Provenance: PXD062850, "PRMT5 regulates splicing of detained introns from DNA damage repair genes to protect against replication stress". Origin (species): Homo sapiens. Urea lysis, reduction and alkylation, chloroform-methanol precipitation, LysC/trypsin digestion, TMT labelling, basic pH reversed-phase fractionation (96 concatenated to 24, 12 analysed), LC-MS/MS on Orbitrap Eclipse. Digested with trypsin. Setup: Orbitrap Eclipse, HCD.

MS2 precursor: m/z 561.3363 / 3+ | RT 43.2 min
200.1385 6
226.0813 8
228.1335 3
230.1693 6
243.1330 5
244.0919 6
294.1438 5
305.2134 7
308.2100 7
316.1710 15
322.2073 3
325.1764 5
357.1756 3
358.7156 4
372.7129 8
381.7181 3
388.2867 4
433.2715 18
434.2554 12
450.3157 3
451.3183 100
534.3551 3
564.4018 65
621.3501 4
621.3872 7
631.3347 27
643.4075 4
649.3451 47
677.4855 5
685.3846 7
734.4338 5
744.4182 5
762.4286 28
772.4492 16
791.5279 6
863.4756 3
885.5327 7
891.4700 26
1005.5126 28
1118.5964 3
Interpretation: [TMTpro]-EQSLENLIK[TMTpro]
Posterior probability: 99%
Could also be: n/a
Modifications: a TMTpro tag on the N-terminus and a TMTpro tag on K9; Elemental formula: C62[13C]14H130N14[15N]4O23; Precursor mass error: -2.2 ppm; Matched intensity: 77%; Protein match: Diphthine methyl ester synthase (DPH5, Q9H2P9); Residues: 169-177; Organism: Homo sapiens
Annotation:
200.1385 6 internal NL-CO
226.0813 8 internal EN-H2O
228.1335 3 internal NL
230.1693 6 n/a
243.1330 5 internal LE
244.0919 6 internal EN
294.1438 5 n/a
305.2134 7 tag ion
308.2100 7 n/a
316.1710 15 n/a
322.2073 3 n/a
325.1764 5 n/a
357.1756 3 internal LEN
358.7156 4 n/a
372.7129 8 n/a
381.7181 3 n/a
388.2867 4 n/a
433.2715 18 n/a
434.2554 12 b1
450.3157 3 n/a
451.3183 100 y1
534.3551 3 n/a
564.4018 65 y2
621.3501 4 a3
621.3872 7 n/a
631.3347 27 b3-H2O
643.4075 4 n/a
649.3451 47 b3
677.4855 5 y3
685.3846 7 n/a
734.4338 5 a4
744.4182 5 b4-H2O
762.4286 28 b4
772.4492 16 n/a
791.5279 6 y4
863.4756 3 a5
885.5327 7 n/a
891.4700 26 b5
1005.5126 28 b6
1118.5964 3 b7
Another precursor seems to contribute: [TMTpro]-QPIELLSM[Oxidation]K[TMTpro] (3+), giving 643.4075 is b3, 685.3846 is y3, 772.4492 is b4, 885.5327 is b5